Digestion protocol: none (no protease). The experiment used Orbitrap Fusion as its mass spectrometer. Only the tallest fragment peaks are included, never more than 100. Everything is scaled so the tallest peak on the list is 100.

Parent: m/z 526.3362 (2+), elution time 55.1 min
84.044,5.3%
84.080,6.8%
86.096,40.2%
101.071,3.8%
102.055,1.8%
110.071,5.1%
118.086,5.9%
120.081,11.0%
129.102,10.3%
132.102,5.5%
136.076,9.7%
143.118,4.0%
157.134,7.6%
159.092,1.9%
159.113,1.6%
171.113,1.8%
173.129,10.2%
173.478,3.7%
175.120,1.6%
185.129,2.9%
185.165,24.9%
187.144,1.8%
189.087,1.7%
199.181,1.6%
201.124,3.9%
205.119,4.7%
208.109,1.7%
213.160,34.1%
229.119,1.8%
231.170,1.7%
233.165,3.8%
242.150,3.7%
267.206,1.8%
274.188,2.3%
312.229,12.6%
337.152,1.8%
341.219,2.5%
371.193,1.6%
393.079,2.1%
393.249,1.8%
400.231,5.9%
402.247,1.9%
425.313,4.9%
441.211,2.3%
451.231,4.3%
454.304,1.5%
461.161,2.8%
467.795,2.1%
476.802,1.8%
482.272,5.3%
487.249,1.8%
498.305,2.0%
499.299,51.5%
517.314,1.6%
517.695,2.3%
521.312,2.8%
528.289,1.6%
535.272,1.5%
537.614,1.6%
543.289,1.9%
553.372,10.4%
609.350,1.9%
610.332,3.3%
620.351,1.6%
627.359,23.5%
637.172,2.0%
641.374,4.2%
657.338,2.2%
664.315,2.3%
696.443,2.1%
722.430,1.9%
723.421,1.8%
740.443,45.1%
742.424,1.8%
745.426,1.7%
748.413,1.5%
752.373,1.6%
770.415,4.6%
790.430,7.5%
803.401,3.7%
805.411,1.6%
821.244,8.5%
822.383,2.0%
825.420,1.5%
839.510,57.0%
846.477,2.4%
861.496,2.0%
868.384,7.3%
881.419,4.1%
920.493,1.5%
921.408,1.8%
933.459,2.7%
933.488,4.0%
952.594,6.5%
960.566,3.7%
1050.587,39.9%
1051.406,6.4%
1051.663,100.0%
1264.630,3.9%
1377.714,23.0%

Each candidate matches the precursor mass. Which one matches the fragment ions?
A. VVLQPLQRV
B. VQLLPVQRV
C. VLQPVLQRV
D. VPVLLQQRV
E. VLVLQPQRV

Selected: E, VLVLQPQRV.

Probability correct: 0.99
Fragment assignments:
  1051.663 parent
  839.510 y7
  499.299 y4
  740.443 y6
  86.096 imm. L/I
  213.160 b2
  185.165 a2
  627.359 y5
  312.229 b3
  553.372 b5
  952.594 y8
  118.086 y1
  482.272 y4-NH3
  84.044 imm. Q-NH3
  425.313 b4
  101.071 imm. Q
  242.150 LQ internal
  610.332 y5-NH3
  341.219 VLQ internal
  274.188 y2
  467.795 b8²⁺
  402.247 y3
  476.802 y8²⁺
  723.421 y6-NH3
  454.304 LVLQ internal